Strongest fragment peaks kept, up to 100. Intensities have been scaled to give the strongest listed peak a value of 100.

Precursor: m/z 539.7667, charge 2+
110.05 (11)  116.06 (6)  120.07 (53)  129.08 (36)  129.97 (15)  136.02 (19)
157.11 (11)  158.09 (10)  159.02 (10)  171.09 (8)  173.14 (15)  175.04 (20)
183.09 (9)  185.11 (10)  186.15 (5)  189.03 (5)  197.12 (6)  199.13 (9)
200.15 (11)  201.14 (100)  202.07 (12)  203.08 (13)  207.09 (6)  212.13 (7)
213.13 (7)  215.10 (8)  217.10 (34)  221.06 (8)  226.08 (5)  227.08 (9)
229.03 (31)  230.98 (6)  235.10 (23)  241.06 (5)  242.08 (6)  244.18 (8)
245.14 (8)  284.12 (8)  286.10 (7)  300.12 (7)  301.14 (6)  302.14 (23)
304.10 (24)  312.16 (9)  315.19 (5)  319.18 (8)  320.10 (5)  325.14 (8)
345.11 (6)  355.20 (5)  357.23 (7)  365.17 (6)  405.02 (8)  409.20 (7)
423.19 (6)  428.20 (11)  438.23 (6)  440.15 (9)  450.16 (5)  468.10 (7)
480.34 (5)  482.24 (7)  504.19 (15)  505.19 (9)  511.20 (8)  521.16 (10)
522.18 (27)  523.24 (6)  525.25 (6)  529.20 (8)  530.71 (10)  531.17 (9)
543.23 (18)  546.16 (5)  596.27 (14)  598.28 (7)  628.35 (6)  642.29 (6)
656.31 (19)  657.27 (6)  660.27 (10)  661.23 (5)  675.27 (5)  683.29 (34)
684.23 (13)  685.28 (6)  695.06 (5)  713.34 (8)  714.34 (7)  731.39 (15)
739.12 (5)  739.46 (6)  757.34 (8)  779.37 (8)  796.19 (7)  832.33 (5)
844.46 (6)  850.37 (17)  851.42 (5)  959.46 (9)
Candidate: DLAKDITSDT
How sure: 99%
PTMs: none; Molecular formula: C44H75N11O20; Precursor mass error: -0.1 ppm; Share of listed intensity explained: 34%; Protein match: Annexin A1 (ANXA1, P04083); Position in protein: 163-172; Organism: Homo sapiens; Precursor neutral mass: 1077.519 Da
Explained peaks:
- 120.07: y1
- 201.14: a2
- 229.03: b2
- 235.10: y2
- 300.12: b3
- 304.10: y3-H2O
- 423.19: y4
- 428.20: b4
- 482.24: y9^2
- 525.25: b5-H2O
- 530.71: prec-H2O^2
- 543.23: b5
- 628.35: a6
- 656.31: b6
- 657.27: b6 13C
- 757.34: b7
- 779.37: y7
- 832.33: y8-H2O
- 844.46: b8
- 850.37: y8
- 851.42: y8 13C
- 959.46: b9

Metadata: Species sampled: Homo sapiens. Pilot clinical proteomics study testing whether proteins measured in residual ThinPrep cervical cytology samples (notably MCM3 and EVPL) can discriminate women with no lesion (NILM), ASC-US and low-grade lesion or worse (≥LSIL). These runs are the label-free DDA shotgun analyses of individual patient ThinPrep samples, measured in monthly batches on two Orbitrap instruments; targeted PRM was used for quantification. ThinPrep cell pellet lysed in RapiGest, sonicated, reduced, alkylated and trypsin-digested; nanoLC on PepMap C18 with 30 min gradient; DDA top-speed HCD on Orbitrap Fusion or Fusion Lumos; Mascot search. Conditions of this sample: material: cervical cytology cells (ThinPrep liquid-based sample); method: Orbitrap Fusion Lumos, DDA. Digestion was done with trypsin. The fragment scans are low resolution (about ±0.5 m/z).